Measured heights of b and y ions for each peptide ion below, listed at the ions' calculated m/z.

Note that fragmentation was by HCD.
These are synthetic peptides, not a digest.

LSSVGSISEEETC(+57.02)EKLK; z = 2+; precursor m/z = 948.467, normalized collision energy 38
[147.113,100] y1
[201.123,48] b2
[260.197,13] y2
[288.155,16] b3
[388.292,14] y3
[517.334,12] y4
[677.365,25] y5
[778.413,45] y6
[875.414,36] b16 2+
[907.455,29] y7
[1036.498,16] y8
[1165.541,10] y9
[1252.573,93] y10
[1365.657,13] y11
[1452.689,14] y12
[1509.710,11] y13

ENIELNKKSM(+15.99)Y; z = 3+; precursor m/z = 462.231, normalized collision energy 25
[182.081,13] y1
[244.093,5] b2
[329.117,1] y2
[336.673,3] y5 2+
[357.177,1] b3
[393.694,13] y6 2+
[416.149,2] y3
[450.236,58] y7 2+
[514.758,100] y8 2+
[544.244,4] y4
[571.300,65] y9 2+
[602.306,4] b10 2+
[628.321,18] y10 2+
[672.339,4] y5
[786.381,6] y6
[899.466,3] y7
[1028.508,1] y8

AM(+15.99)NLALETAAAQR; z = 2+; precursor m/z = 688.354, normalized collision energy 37
[175.119,28] y1
[219.080,83] b2
[303.178,8] y2
[333.123,81] b3
[374.215,13] y3
[445.252,17] y4
[446.207,19] b4
[516.289,19] y5
[517.244,4] b5
[617.337,50] y6
[630.328,1] b6
[746.379,56] y7
[859.463,76] y8
[930.500,100] y9
[1043.584,15] y10
[1157.627,29] y11

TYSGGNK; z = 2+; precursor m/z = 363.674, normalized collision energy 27
[147.113,4] y1
[261.156,5] y2
[265.118,11] b2
[313.151,2] y6 2+
[318.177,5] y3
[352.150,1] b3
[375.199,10] y4
[409.172,1] b4
[462.231,100] y5
[625.294,12] y6

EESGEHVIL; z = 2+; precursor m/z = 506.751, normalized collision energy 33
[132.102,100] y1
[245.186,28] y2
[259.092,25] b2
[335.127,5] b6 2+
[384.662,5] b7 2+
[481.313,10] y4
[532.189,2] b5
[610.356,2] y5
[667.377,11] y6
[669.247,40] b6
[754.409,46] y7
[768.316,27] b7
[881.400,6] b8
[883.452,4] y8

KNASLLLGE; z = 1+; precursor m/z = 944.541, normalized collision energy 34
[148.060,3] y1
[205.082,5] y2
[243.145,25] b2
[314.182,19] b3
[318.166,9] y3
[401.214,17] b4
[431.250,3] y4
[514.298,67] b5
[544.334,1] y5
[627.382,100] b6
[740.466,62] b7
[797.488,11] b8

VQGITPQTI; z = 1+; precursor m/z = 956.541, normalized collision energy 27
[132.102,1] y1
[228.134,7] b2
[233.150,1] y2
[285.156,5] b3
[361.208,2] y3
[398.240,4] b4
[458.261,100] y4
[499.287,9] b5
[559.309,27] y5
[596.340,2] b6
[724.399,4] b7
[729.414,4] y7
[825.446,5] b8
[857.473,1] y8

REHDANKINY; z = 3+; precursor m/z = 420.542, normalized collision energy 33
[182.081,37] y1
[212.109,58] b3 2+
[269.622,100] b4 2+
[286.151,43] b2
[296.124,8] y2
[305.141,26] b5 2+
[362.162,38] b6 2+
[423.210,44] b3
[426.210,28] b7 2+
[482.752,31] b8 2+
[537.303,3] y4
[538.237,42] b4
[539.773,6] b9 2+
[609.274,23] b5
[651.346,6] y5
[723.317,59] b6
[851.412,14] b7

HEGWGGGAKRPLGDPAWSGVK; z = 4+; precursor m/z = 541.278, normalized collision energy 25
[147.113,12] y1
[267.109,11] b2
[284.119,2] b5 2+
[303.203,2] y3
[372.706,20] y7 2+
[390.235,4] y4
[473.569,100] b14 3+
[505.920,6] b15 3+
[513.619,2] y15 3+
[529.599,14] b16 3+
[532.627,3] y16 3+
[551.634,4] y17 3+
[576.314,12] y5
[591.625,2] b17 3+
[632.667,20] y19 3+
[639.643,3] b19 3+
[641.849,3] y12 2+
[647.351,6] y6
[652.336,5] b13 2+
[672.666,3] b20 3+
[675.682,18] y20 3+
[705.896,3] y13 2+
[709.850,12] b14 2+
[744.404,26] y7
[769.926,3] y15 2+
[793.895,5] b16 2+
[798.436,3] y16 2+
[826.947,3] y17 2+
[958.961,3] b19 2+

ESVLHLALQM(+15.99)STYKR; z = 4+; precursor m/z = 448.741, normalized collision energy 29
[175.119,36] y1
[217.082,3] b2
[284.166,5] y4 2+
[303.214,9] y2
[327.682,5] y5 2+
[348.183,4] y8 3+
[401.200,21] y6 2+
[455.243,99] y11 3+
[465.229,29] y7 2+
[466.277,23] y3
[492.938,100] y12 3+
[521.771,56] y8 2+
[525.961,23] y13 3+
[554.971,48] y14 3+
[557.290,44] y9 2+
[567.325,18] y4
[613.832,82] y10 2+
[654.357,53] y5
[682.361,28] y11 2+
[750.414,4] b7
[801.392,24] y6
[929.451,7] y7